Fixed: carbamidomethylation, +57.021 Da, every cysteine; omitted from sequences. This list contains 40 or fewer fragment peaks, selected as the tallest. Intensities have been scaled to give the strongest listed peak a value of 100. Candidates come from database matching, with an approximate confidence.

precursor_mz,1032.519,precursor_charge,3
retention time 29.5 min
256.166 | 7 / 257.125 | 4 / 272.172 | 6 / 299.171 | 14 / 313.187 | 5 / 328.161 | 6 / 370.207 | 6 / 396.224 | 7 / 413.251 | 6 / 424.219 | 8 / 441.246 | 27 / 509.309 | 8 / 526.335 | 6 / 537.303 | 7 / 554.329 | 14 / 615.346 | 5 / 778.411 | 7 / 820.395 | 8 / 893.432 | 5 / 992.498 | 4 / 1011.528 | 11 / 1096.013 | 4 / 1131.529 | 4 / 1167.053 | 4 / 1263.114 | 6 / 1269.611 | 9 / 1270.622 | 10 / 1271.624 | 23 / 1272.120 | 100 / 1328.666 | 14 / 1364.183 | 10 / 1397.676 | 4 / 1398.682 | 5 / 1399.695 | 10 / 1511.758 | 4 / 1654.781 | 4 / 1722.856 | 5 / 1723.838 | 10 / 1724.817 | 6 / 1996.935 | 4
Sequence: LGQAAIPLAAGHSGEPDIQGGYVDYELTPR - 0.90
Chemical formula: C137H211N37O45; Explained intensity: 49%; Cleavages seen: 12 of 29; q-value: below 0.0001; Protein: Cyclic nucleotide-binding domain protein (MXAN_6249, Q1CYZ5); Protein positions: 222-251; Species: Myxococcus xanthus; Observed mass: 3094.535 Da; Residues the ladder does not order: L1-Q3, P7-E15, P16-I18, G20-Y22, E26-T28, P29-R30
Matched peaks: 272.172 is y2, 615.346 is y5, 778.411 is y6, 893.432 is y7, 992.498 is y8, 1269.611 is y11, 1397.676 is y12, 1722.856 is y15, 1271.624 is y24 2+, 299.171 is b3, 370.207 is b4, 441.246 is b5, 554.329 is b6, 1263.114 is y24-NH3 2+, 424.219 is b5-NH3, 537.303 is b6-NH3, 413.251 is a5, 526.335 is a6, 256.166 is internal AAI, 257.125 is internal GQA, 313.187 is internal LAAG, 328.161 is internal GQAA, 1270.622 is y11 isotope, 1398.682 is y12 isotope

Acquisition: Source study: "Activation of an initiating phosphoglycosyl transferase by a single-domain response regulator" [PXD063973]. The sample was taken from Myxococcus xanthus DK 1622. Recorded for this sample: strain: DK1622 background; material: cells. Digestion enzyme: trypsin. How were the spectra acquired? On Orbitrap Exploris 480, using HCD.